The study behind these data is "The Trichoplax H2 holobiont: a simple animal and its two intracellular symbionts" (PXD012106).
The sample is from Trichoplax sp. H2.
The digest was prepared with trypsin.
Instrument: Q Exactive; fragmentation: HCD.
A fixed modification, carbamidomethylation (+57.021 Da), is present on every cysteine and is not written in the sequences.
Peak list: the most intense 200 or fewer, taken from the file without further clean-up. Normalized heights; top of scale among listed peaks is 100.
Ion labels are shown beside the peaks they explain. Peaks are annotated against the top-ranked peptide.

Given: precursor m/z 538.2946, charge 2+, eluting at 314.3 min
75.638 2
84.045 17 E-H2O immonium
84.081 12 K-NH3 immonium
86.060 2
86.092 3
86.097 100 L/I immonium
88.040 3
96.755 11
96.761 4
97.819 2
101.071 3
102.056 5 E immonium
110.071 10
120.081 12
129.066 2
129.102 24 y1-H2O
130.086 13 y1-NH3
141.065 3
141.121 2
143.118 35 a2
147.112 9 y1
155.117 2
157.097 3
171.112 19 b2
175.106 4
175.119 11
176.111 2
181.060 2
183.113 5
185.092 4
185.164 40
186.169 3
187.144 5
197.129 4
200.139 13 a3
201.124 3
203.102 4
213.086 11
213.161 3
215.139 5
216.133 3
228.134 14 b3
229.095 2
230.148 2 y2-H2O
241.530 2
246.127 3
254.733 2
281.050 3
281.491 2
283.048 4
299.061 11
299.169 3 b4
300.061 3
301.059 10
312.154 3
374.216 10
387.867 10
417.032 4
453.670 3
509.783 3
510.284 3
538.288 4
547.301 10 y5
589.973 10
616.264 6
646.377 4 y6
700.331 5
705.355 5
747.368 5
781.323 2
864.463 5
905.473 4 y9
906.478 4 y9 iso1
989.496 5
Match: VAGAMVGELTK
Confidence: 0.99
Formula: C46H82N12O15S | Precursor mass error: +0.3 ppm | Bonds covered: 6 of 10 | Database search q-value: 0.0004 | Protein: Lipase domain-containing protein (TRIADDRAFT_57870, B3S1S7) | Stretches of unproven order: V1-A2, G7-T10